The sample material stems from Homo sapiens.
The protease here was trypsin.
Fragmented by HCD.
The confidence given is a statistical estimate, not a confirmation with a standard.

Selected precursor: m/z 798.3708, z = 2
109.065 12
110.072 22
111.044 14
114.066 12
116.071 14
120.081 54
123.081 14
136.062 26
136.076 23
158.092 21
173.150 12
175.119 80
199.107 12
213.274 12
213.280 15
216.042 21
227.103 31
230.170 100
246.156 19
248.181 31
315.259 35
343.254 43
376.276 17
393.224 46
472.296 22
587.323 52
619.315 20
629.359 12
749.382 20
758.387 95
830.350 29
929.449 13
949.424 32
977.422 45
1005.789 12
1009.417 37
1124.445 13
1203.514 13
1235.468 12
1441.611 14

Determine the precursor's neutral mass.
Computed: 1594.727 Da. Method: (m/z − 1.00728) × 2.

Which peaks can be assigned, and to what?
120.081 is immonium F | 136.076 is immonium Y | 158.092 is y(1)-NH3 | 175.119 is y(1) | 199.107 is internal PE-CO | 216.042 is immonium Y(ph) | 227.103 is internal PE | 230.170 is cleaved tag | 246.156 is y(2) | 315.259 is a(1) | 343.254 is b(1) | 393.224 is y(3) | 472.296 is b(2) | 587.323 is b(3) | 619.315 is y(5) | 749.382 is precursor-H3PO4²⁺ | 830.350 is b(4) | 949.424 is a(5) | 977.422 is b(5) | 1009.417 is y(7) | 1124.445 is y(8) | 1203.514 is b(7) | 1235.468 is y(9)-H2O

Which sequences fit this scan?
1. [+229.1629]-IEDY[+79.9663]FPEFAR	99%

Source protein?
Guanine nucleotide-binding protein G(s) subunit alpha isoforms short (GNAS, P63092), residues 308 to 317.

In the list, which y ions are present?
y1, y2, y3, y5, y7 and y8.

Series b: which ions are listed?
b1, b2, b3, b4, b5 and b7.